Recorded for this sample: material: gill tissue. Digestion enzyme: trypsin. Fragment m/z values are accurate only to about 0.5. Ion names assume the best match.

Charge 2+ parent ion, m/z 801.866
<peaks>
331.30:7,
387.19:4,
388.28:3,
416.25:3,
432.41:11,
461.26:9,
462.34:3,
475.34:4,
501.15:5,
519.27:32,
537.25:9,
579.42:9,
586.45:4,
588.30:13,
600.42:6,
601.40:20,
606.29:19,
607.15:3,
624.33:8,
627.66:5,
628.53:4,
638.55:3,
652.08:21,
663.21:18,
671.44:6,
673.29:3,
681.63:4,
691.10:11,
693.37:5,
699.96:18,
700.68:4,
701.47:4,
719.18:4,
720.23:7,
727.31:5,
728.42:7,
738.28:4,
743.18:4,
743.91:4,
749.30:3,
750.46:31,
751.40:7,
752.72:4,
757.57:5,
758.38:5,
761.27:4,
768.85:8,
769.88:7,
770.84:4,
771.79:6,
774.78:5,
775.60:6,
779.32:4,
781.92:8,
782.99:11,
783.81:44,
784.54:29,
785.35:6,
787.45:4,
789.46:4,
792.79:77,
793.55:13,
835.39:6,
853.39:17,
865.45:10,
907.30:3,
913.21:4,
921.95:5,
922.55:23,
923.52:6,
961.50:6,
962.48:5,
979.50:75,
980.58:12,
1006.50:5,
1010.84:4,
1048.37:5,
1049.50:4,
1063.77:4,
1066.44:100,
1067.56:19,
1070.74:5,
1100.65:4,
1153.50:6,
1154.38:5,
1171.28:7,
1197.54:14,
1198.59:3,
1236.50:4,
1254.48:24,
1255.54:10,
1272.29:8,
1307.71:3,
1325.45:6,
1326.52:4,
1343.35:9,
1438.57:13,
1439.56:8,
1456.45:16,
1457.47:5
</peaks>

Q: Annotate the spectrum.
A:
1066.44	y11
792.79	precursor-H2O++
979.50	y10
519.27	b6-H2O
750.46	y7
1254.48	y13 or b14-H2O
922.55	y9
606.29	b7-H2O
1067.56	y11 isotope
663.21	b8-H2O
699.96	y15++
853.39	b10
1456.45	b16
1197.54	y12
1438.57	b16-H2O or y16-NH3
980.58	y10 isotope
432.41	y4
865.45	y8
1343.35	b15
537.25	b6
579.42	y5
624.33	b7
720.23	b9-H2O
751.40	y7 isotope
961.50	y10-H2O
923.52	y9 isotope
835.39	b10-H2O
1153.50	b13-H2O
1325.45	b15-H2O
1457.47	b16 isotope
693.37	y6
1006.50	b12-H2O
738.28	b9
1236.50	y13-H2O
1198.59	y12 isotope
607.15	b7-H2O isotope

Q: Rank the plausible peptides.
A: FGGSGMSGGDGNFTAIK (99%)

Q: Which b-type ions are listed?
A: b6, b7, b9, b10, b15 and b16.

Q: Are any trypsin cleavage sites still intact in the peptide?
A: No site was missed.